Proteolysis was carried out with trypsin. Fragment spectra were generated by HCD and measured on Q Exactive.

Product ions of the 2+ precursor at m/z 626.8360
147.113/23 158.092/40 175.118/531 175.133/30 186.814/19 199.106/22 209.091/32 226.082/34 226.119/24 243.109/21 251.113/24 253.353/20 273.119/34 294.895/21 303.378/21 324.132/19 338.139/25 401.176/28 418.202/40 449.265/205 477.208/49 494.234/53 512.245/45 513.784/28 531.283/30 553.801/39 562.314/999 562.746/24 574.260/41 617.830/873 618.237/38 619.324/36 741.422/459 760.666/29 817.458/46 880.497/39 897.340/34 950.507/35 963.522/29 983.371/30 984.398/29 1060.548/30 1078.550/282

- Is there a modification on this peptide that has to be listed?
  No.

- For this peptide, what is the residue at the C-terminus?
  Arginine, symbol R.

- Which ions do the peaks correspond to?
  175.118 (y1 +R), 418.202 (y3 +QD), 531.283 (y4 +L), 741.422 (y6 +PL), 449.265 (y7 2+ +R), 513.784 (y8 2+ +E), 562.314 (y9 2+ +P), 512.245 (b4), 963.522 (b8), 1078.550 (b9 +D), 158.092 (y1-NH3), 273.119 (y2-NH3), 401.176 (y3-NH3), 880.497 (y7-NH3), 553.801 (y9-NH3 2+), 209.091 (b2-H2O), 494.234 (b4-H2O), 817.458 (b7-H2O), 1060.548 (b9-H2O), 199.106 (a2), 617.830 (precursor-H2O 2+)

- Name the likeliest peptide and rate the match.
  EPERPLLQDR, 99%

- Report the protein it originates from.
  Senataxin (Setx, A0A8I5ZYQ6), residues 2552 to 2561 (other genes whose proteins hold it: 1).

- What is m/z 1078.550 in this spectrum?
  Ion: b9. m/z: 1078.550. Corresponds to the first 9 residues (EPERPLLQD), charge 1+.

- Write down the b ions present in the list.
  b4, b8 and b9.

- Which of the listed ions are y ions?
  y1, y3, y4, y6, y7, y8 and y9.